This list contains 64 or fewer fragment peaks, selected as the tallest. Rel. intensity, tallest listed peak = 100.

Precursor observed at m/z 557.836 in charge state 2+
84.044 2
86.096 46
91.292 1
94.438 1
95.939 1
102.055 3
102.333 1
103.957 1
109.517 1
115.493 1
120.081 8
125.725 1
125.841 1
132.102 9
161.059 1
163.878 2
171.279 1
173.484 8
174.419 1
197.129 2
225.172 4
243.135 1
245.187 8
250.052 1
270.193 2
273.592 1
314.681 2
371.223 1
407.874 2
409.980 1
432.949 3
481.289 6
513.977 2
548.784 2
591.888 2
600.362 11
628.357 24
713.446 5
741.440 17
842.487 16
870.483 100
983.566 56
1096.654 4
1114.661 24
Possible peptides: {"RLPNFLELI": 0.99}
Elemental formula: C53H87N13O13; Share of listed intensity explained: 87%; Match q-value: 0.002; Neutral mass: 1113.657 Da; Stretches of unproven order: R1-L2, P3-N4
Identified fragments: immonium E-H2O at 84.044 | immonium L/I at 86.096 | immonium E at 102.055 | immonium F at 120.081 | y1 at 132.102 | LE internal at 243.135 | y2 at 245.187 | b2 at 270.193 | b5(2+) at 314.681 | b6(2+) at 371.223 | b4 at 481.289 | a5 at 600.362 | b5 at 628.357 | a6 at 713.446 | b6 at 741.440 | a7 at 842.487 | b7 at 870.483 | b8 at 983.566 | parent at 1114.661

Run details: Species sampled: Homo sapiens. Sample details: run type: fraction series; strain: SK-N-MC expressing HLA-A*02:01; material: cells; health: Ewing sarcoma; treatment: untreated; extract: HLA class I peptides (bb7.2 immunoprecipitation); fraction: 8. Data were acquired on peptides that had not been treated with a protease. Spectrometer: Orbitrap Fusion.